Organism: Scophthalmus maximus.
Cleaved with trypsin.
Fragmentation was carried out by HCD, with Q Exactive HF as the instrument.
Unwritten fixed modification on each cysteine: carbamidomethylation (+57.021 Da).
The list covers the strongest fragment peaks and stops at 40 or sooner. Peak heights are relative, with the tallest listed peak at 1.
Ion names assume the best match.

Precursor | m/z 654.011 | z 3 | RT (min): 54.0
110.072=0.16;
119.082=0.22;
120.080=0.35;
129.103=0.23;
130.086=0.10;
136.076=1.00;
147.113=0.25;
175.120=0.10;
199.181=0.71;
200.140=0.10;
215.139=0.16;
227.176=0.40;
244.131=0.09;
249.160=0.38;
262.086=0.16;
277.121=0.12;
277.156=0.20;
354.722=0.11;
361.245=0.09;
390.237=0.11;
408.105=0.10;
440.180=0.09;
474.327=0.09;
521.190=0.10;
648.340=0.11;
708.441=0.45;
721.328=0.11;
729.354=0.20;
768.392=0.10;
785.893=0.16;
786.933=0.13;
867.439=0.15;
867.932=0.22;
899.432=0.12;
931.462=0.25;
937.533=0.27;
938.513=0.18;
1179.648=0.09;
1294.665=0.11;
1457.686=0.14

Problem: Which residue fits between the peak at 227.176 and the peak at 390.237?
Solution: The peaks are 163.061 apart, matching tyrosine (Y) with residue mass 163.063.

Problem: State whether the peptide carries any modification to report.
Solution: Yes, it has dioxidation on M5.

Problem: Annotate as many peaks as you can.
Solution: 147.113 y1 +K, 361.245 y3 +TI, 474.327 y4 +L, 708.441 y6 +PH, 354.722 y6^2, 1179.648 y10, 1294.665 y11 +D, 1457.686 y12 +M(diox), 729.354 y12^2, 785.893 y13^2 +L, 867.439 y14^2 +Y, 227.176 b2 +IL, 390.237 b3 +Y, 129.103 y1-18, 130.086 y1-17, 199.181 a2, 648.340 precursor-17^3, 215.139 internal-LT, 249.160 internal-LY-28, 277.121 internal-LM(diox), 277.156 internal-LY, 408.105 internal-M(diox)DE, 521.190 internal-LM(diox)DE, 110.072 imm. H, 136.076 imm. Y

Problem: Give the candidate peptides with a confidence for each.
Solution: ILYLM(diox)DEINDPHLTIK (very likely, 90%)

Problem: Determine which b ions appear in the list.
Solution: b2 and b3.

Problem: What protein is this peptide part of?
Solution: Cytochrome c oxidase subunit 2 (COII, C7S7A9), residues 83 to 98.

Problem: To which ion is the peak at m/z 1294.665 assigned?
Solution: The signal at m/z 1294.665 corresponds to y11, namely the last 11 residues (DEINDPHLTIK), charge 1+.